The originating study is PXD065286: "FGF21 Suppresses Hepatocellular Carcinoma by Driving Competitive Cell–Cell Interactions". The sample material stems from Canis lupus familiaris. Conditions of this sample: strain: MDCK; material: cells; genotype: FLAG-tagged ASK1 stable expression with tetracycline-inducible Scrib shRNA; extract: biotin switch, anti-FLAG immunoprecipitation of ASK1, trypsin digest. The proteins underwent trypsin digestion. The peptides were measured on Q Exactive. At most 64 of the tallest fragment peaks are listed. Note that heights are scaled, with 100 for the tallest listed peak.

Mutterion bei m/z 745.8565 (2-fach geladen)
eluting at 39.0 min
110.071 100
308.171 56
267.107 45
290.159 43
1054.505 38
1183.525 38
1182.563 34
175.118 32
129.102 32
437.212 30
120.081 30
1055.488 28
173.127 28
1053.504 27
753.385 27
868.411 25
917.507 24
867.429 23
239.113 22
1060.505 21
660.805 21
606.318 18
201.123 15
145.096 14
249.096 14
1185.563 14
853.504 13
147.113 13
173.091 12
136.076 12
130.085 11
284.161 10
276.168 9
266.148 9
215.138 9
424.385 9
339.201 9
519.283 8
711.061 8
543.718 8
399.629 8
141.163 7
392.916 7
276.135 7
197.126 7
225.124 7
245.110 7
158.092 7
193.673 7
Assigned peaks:
175.118 → y1 +R
519.283 → y5
606.318 → y6 +S
753.385 → y7 +F
868.411 → y8 +N[+0.9840]
1183.525 → y10 +EW
660.805 → y11++ +H
308.171 → b3 +GIH
437.212 → b4 +E
158.092 → y1-NH3
290.159 → b3-H2O
239.113 → internal HE-CO
249.096 → internal HE-H2O
267.107 → internal HE
110.071 → imm(H)
120.081 → imm(F)
Best match: GIHEWN[+0.9840]FSASSVR (95%)
Molecular formula: C66H95N19O21 | Calculated mass: 1489.6950 Da | Precursor mass error: +2.3 ppm | Matched intensity: 51% | Backbone bonds with an ion: 8 of 12 | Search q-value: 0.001 | Taxon: Canis lupus | Precursor neutral mass: 1489.698 Da